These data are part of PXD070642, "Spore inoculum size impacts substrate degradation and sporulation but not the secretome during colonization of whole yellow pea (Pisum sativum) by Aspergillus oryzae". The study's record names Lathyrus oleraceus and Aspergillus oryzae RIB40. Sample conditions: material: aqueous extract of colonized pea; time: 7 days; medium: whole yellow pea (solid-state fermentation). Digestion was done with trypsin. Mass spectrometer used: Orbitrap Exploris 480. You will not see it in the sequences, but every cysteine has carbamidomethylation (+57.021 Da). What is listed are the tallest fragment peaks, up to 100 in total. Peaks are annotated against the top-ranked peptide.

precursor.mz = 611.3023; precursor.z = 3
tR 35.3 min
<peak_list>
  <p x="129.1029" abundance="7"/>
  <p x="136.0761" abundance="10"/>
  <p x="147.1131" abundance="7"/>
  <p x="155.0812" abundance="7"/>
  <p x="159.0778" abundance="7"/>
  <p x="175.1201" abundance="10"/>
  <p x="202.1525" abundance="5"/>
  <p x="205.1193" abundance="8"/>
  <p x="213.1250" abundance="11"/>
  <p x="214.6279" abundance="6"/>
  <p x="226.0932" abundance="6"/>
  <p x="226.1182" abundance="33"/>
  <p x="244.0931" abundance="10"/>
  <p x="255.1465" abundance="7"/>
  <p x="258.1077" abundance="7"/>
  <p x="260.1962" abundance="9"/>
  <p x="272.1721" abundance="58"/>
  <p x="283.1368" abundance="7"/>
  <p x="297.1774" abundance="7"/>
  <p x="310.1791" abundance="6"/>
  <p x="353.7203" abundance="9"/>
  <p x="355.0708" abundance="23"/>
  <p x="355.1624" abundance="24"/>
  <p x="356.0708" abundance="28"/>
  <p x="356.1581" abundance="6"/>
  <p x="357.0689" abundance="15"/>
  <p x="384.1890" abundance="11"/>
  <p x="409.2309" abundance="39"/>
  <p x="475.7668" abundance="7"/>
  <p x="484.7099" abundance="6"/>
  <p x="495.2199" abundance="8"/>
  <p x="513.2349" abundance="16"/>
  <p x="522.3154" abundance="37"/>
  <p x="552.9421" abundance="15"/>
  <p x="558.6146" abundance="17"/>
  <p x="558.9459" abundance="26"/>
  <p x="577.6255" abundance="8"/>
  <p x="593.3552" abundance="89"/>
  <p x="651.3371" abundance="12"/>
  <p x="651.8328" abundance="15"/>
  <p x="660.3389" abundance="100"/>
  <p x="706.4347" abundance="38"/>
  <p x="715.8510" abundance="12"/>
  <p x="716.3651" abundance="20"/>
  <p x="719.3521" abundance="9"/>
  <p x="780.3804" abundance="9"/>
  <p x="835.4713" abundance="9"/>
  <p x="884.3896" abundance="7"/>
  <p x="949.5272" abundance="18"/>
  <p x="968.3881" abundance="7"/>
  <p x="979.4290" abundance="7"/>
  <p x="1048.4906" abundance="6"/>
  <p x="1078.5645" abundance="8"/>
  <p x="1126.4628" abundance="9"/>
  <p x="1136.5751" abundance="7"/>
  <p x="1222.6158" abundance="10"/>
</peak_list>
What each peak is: 175.12: y1 +R | 272.17: y2 +P | 409.23: y3 +H | 205.12: y3(2+) | 522.32: y4 +L | 593.36: y5 +A | 297.18: y5(2+) | 706.43: y6 +L | 353.72: y6(2+) | 835.47: y7 +E | 949.53: y8 +N | 1078.56: y9 +E | 1222.62: y11 +SG | 660.34: y12(2+) +P | 558.61: y15(3+) +PQE | 159.08: b2 +TG | 384.19: b4 +PQ | 513.23: b5 +E | 1126.46: b11 | 255.15: y2-NH3 | 651.34: y12-H2O(2+) | 651.83: y12-NH3(2+) | 715.85: y13-H2O(2+) | 780.38: y14-NH3(2+) | 495.22: b5-H2O | 979.43: b10-H2O | 155.08: int(GP) | 226.12: int(PQ) | 244.09: int(EN) | 258.11: int(QE) | 355.16: int(PQE) | 558.95: y15(3+) 13C
Putative peptide: TGPQEPSGENELALHPR
Probability: 99%
Mods: none
Mass error: -0.5 ppm
Share of listed intensity explained: 74%
Cleavages seen: 13 of 16
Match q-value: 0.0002
Observed mass: 1830.885 Da